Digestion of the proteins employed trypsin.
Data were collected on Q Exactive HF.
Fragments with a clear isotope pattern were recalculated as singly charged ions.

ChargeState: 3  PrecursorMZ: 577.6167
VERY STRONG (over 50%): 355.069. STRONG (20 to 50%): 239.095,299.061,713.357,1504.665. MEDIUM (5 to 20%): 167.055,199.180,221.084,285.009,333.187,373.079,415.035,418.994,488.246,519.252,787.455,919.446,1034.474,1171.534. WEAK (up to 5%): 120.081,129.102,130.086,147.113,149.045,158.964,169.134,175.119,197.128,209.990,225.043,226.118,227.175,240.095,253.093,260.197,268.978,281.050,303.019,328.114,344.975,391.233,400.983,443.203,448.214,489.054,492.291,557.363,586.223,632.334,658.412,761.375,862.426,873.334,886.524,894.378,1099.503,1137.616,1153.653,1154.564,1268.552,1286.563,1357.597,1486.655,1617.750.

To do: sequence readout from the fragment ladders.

A neutral mass of 1729.828 Da follows from the precursor at m/z 577.6167 with charge 3+.

With water plus a proton (19.018) as the starting point, the y ladder from the C-terminus reads:
y1 175.119: +156.101 = R
y3 333.187: +158.068 = possibly A + S, or G + T
y4 448.214: +115.027 = D
y5 519.252: +71.038 = A
y6 632.334: +113.082 = L/I
y7 761.375: +129.041 = E
y8 862.426: +101.051 = T
y9 919.446: +57.020 = G
y10 1034.474: +115.028 = a mass that would fit D
y11 1171.534: +137.060 = H
y12 1286.563: +115.029 = D
y13 1357.597: +71.034 = A
y14 1504.665: +147.068 = F
y15 1617.750: +113.085 = L/I
From the last y ion to the intact peptide (MH+): 113.09 = L/I

The b series goes from the N-terminus, and its starting value is a proton (1.007):
b2 227.175: +226.168 = a mass that would fit L/I + L/I
b 1099.503: +872.328 = an unread stretch

So far the sequence reads LLFADH[115.028 Da]GTELAD[158.068 Da]R, with masses in place of the unread parts. Each L may be isoleucine.

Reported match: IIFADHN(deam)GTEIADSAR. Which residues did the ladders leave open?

- N(deam): calculated 115.027, observed 115.028
- SA: calculated 158.069, observed 158.068
Peptide mass: 1729.827 Da (calculated).

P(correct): 99%
Marked peaks:
120.081  Imm-F
175.119  y1
199.180  a2
227.175  b2
333.187  y3
448.214  y4
519.252  y5
632.334  y6
761.375  y7
862.426  y8
919.446  y9
1034.474  y10
1099.503  b10
1171.534  y11
1268.552  y12-18
1286.563  y12
1357.597  y13
1486.655  y14-18
1504.665  y14
1617.750  y15